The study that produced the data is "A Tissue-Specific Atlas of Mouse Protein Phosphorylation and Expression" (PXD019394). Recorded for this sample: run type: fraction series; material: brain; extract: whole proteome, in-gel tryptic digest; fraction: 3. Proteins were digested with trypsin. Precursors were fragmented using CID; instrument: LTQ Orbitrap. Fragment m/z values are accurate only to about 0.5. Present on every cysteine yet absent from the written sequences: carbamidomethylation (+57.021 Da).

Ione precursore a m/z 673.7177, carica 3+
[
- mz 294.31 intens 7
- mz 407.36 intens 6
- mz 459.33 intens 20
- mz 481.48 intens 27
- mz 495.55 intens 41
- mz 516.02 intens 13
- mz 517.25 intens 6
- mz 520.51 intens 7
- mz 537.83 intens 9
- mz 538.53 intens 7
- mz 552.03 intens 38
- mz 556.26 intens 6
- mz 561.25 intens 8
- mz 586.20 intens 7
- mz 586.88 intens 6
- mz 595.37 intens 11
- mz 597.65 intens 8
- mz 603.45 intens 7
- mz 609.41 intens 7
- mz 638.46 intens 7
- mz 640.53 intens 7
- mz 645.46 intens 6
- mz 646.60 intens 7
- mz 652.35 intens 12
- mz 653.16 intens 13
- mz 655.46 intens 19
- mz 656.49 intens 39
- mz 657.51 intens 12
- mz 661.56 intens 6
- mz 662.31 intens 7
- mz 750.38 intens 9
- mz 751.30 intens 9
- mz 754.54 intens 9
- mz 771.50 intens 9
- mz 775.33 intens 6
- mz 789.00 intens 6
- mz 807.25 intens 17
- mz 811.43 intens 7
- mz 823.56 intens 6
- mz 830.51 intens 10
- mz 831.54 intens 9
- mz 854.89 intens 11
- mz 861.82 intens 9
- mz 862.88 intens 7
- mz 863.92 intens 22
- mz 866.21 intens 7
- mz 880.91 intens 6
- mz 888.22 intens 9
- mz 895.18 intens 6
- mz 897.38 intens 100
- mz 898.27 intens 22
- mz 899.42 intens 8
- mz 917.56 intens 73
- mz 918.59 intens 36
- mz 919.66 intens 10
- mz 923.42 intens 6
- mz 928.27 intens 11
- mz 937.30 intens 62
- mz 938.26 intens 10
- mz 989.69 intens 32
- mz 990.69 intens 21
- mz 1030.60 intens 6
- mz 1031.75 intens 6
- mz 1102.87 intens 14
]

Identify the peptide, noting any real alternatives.
* LLATLLHNLISYM[Oxidation]LLM[Oxidation]K: 0.99

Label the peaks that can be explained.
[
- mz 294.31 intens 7 y2
- mz 407.36 intens 6 y3
- mz 459.33 intens 20 y7^2
- mz 481.48 intens 27 unassigned
- mz 495.55 intens 41 b9^2
- mz 516.02 intens 13 y8^2
- mz 517.25 intens 6 unassigned
- mz 520.51 intens 7 y4
- mz 537.83 intens 9 unassigned
- mz 538.53 intens 7 unassigned
- mz 552.03 intens 38 b10^2
- mz 556.26 intens 6 unassigned
- mz 561.25 intens 8 unassigned
- mz 586.20 intens 7 unassigned
- mz 586.88 intens 6 unassigned
- mz 595.37 intens 11 b11^2
- mz 597.65 intens 8 unassigned
- mz 603.45 intens 7 unassigned
- mz 609.41 intens 7 unassigned
- mz 638.46 intens 7 unassigned
- mz 640.53 intens 7 unassigned
- mz 645.46 intens 6 unassigned
- mz 646.60 intens 7 unassigned
- mz 652.35 intens 12 unassigned
- mz 653.16 intens 13 unassigned
- mz 655.46 intens 19 unassigned
- mz 656.49 intens 39 unassigned
- mz 657.51 intens 12 unassigned
- mz 661.56 intens 6 unassigned
- mz 662.31 intens 7 unassigned
- mz 750.38 intens 9 b13^2
- mz 751.30 intens 9 unassigned
- mz 754.54 intens 9 y12^2
- mz 771.50 intens 9 unassigned
- mz 775.33 intens 6 unassigned
- mz 789.00 intens 6 unassigned
- mz 807.25 intens 17 b14^2
- mz 811.43 intens 7 unassigned
- mz 823.56 intens 6 unassigned
- mz 830.51 intens 10 y6
- mz 831.54 intens 9 unassigned
- mz 854.89 intens 11 unassigned
- mz 861.82 intens 9 y14^2
- mz 862.88 intens 7 unassigned
- mz 863.92 intens 22 b15^2
- mz 866.21 intens 7 unassigned
- mz 880.91 intens 6 unassigned
- mz 888.22 intens 9 y15-H2O^2
- mz 895.18 intens 6 unassigned
- mz 897.38 intens 100 y15^2
- mz 898.27 intens 22 unassigned
- mz 899.42 intens 8 unassigned
- mz 917.56 intens 73 y7
- mz 918.59 intens 36 y7 M+1
- mz 919.66 intens 10 unassigned
- mz 923.42 intens 6 unassigned
- mz 928.27 intens 11 b16-H2O^2
- mz 937.30 intens 62 b16^2
- mz 938.26 intens 10 unassigned
- mz 989.69 intens 32 b9
- mz 990.69 intens 21 b9 M+1
- mz 1030.60 intens 6 y8
- mz 1031.75 intens 6 unassigned
- mz 1102.87 intens 14 b10
]

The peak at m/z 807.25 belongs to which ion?
The peak at m/z 807.25 is b14^2: the first 14 residues (LLATLLHNLISYML), charge 2+.